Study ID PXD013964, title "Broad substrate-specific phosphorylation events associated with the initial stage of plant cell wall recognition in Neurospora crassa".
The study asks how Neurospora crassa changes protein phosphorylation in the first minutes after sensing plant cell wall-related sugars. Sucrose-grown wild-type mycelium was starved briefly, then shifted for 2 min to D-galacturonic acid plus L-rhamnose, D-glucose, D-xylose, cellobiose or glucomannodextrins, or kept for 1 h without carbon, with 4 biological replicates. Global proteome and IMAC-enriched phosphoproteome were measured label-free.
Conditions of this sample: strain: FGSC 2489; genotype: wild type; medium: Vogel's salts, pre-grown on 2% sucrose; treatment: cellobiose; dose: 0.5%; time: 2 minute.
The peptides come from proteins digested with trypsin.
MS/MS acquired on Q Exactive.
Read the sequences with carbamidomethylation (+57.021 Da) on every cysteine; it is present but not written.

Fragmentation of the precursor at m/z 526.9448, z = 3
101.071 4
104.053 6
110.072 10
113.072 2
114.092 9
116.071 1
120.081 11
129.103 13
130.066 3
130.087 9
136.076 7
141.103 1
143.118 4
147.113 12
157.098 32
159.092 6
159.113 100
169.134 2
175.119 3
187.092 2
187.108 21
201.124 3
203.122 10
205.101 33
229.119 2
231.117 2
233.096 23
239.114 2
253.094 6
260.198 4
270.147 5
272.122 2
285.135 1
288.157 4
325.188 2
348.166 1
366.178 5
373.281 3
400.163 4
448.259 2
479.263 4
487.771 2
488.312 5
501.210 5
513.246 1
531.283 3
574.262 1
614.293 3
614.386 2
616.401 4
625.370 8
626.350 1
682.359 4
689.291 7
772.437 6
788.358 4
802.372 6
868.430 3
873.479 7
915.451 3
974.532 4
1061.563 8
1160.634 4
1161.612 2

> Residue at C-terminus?
Lysine, written K.

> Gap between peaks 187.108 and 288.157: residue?
A gap of 101.049 fits threonine (T), residue mass 101.048.

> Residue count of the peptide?
The peptide is 14 residues long.

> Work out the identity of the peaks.
a2 159.113, internal TM-CO 205.101, internal TM 233.096, b2 187.108, y1-H2O 129.103, y1 147.113, imm. F 120.081, imm. H 110.072, internal MV-CO 203.122, y1-NH3 130.087, y9 1061.563, y5 625.370, y7 873.479, internal HD 253.094, imm. M 104.053, y6 772.437, internal HDL 366.178, y4 488.312, b3-H2O 270.147, internal TFHD 501.210, internal FHD 400.163, y10 1160.634, y2 260.198, y8-NH3 2+ 479.263, b3 288.157, y8 974.532, y9 2+ 531.283, internal VT 201.124, y3 373.281, internal DL 229.119, internal MV 231.117, y8 2+ 487.771, internal FH 285.135, internal FHDL 513.246

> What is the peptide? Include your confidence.
SVTMVSTTFHDLIK
Confidence: almost certain, 99%

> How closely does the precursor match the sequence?
Against the calculated m/z of 526.9447, the error is +0.2 ppm.

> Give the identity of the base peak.
The annotation at m/z 159.113 is a2, which stands for the first 2 residues (SV), charge 1+, minus CO.

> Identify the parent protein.
MKT1 protein (NCU03662, Q1K6P6), residues 264 to 277.